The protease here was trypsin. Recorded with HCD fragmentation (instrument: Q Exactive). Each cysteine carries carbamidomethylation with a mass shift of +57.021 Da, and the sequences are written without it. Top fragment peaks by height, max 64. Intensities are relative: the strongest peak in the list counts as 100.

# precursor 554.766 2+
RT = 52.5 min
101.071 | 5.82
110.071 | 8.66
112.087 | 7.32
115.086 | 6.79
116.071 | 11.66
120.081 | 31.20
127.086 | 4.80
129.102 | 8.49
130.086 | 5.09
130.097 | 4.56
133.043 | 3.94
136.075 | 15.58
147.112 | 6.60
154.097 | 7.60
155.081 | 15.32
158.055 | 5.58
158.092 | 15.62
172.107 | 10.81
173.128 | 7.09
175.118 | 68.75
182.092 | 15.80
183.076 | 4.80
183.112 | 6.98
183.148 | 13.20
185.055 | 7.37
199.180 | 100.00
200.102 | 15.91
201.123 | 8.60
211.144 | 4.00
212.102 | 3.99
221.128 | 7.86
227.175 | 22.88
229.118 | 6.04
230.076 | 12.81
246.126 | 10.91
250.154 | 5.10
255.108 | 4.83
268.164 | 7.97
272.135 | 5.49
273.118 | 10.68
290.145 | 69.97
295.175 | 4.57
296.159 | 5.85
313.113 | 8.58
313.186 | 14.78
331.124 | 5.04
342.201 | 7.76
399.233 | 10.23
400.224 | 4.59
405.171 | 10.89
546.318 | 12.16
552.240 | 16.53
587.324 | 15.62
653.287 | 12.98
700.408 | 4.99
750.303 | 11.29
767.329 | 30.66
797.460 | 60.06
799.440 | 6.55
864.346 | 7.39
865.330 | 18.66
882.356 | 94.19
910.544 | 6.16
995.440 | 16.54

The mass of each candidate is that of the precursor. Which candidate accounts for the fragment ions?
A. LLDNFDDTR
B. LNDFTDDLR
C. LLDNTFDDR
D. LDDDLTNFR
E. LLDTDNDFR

Choice C (LLDNTFDDR).

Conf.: high
What each peak is: 112.087 imm(R-NH3), 120.081 imm(F), 158.092 y1-NH3, 175.118 y1, 199.180 a2, 201.123 LD-CO internal, 227.175 b2, 229.118 LD internal, 230.076 DN internal, 272.135 y2-H2O, 273.118 y2-NH3, 290.145 y2, 313.113 DNT-H2O internal, 331.124 DNT internal, 342.201 b3, 405.171 y3, 552.240 y4, 653.287 y5, 750.303 y6-NH3, 767.329 y6, 864.346 y7-H2O, 865.330 y7-NH3, 882.356 y7, 995.440 y8